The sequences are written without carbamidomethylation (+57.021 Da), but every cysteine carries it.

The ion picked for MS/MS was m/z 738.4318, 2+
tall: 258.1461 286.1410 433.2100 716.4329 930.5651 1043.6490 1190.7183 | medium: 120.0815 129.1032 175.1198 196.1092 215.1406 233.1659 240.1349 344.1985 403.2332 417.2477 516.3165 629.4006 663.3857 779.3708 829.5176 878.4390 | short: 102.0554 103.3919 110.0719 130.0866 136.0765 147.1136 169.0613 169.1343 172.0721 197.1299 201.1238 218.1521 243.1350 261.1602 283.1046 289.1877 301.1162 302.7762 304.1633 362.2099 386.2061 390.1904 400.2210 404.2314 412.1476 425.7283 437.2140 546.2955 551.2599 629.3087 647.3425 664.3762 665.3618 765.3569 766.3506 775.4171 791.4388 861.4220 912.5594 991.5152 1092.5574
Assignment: [Formyl]-TGVFITLSIVLER 0.90
Chemical formula: C68H114N16O20
Calculated mass: 1474.8395 Da
Intensity explained: 72%
Precursor neutral mass: 1474.849 Da
Stretches of unproven order: T1-V3
Assignments: a(1) = 102.0554, immonium F = 120.0815, b(2)-18 = 169.0613, y(1) = 175.1198, int(IT-18) = 197.1299, int(LS) = 201.1238, int(IT) = 215.1406, int(FI-28) = 233.1659, int(LE) = 243.1350, a(3) = 258.1461, int(FI) = 261.1602, b(3) = 286.1410, y(2) = 304.1633, int(FIT-18) = 344.1985, int(FIT) = 362.2099, y(3)-17 = 400.2210, y(3) = 417.2477, b(4) = 433.2100, y(4) = 516.3165, b(5) = 546.2955, y(5) = 629.4006, b(6) = 647.3425, y(6) = 716.4329, y(7) = 829.5176, y(8)-18 = 912.5594, y(8) = 930.5651, y(9) = 1043.6490, y(10) = 1190.7183

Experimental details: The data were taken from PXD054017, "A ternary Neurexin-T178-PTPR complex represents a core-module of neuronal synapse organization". The study's record names Mus musculus and Rattus norvegicus. Enzyme: trypsin. Fragmented using HCD.